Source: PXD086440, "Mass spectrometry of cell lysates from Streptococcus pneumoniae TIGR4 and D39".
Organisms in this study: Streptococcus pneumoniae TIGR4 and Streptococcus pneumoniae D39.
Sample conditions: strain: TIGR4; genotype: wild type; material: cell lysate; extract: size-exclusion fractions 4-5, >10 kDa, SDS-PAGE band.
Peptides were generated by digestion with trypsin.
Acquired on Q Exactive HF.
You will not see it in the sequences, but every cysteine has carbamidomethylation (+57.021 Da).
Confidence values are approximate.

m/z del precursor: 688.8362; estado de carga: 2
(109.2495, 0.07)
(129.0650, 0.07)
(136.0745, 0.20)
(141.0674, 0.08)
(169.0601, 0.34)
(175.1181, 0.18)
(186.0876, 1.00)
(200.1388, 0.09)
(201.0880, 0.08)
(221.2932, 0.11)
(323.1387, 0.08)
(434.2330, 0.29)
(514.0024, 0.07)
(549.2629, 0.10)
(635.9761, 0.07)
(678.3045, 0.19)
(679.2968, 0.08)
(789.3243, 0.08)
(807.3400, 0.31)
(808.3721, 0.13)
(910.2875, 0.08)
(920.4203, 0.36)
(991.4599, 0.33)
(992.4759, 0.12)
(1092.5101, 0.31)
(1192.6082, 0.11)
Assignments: [(186.0876, "b2"), (920.4203, "y8"), (169.0601, "b2-NH3"), (991.4599, "y9"), (807.3400, "y7"), (1092.5101, "y10"), (434.2330, "y4"), (678.3045, "y6"), (175.1181, "y1"), (549.2629, "y5"), (789.3243, "y7-H2O")]
Best hit: GQVTAIEEDASTR
Est. probability: 99%
PTMs: none
Chemical formula: C55H93N17O24
Calculated monoisotopic mass: 1375.6579 Da
Intensity explained: 71%
Bonds covered: 9 of 12